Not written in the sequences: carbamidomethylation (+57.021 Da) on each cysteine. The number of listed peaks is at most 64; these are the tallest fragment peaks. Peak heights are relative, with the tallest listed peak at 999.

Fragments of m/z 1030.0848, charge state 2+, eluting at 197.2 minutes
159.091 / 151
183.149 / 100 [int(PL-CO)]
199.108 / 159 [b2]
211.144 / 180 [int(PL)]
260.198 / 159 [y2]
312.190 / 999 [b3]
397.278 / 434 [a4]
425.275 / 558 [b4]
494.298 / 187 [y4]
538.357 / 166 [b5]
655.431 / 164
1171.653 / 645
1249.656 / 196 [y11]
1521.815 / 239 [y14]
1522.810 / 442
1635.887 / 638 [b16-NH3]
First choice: TPLIIGSKEDVALVESFIK, probability 90%
Modified residues: none | Calculated monoisotopic mass: 2058.1613 Da | Error: -3.0 ppm | Matched intensity: 74% | Cleavages seen: 7 of 18 | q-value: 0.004 | Neutral mass: 2058.155 Da | Order not shown by the fragments: T1-P2, G6-K8, E9-E15, S16-F17, I18-K19

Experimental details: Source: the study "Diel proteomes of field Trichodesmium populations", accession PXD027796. The sample: organism: Trichodesmium; material: colonies of mixed morphology; setting: open ocean surface, subtropical Atlantic; extract: SDS protein extract, tryptic digest. Proteins were proteolysed with trypsin. Acquisition instrument: Q Exactive HF.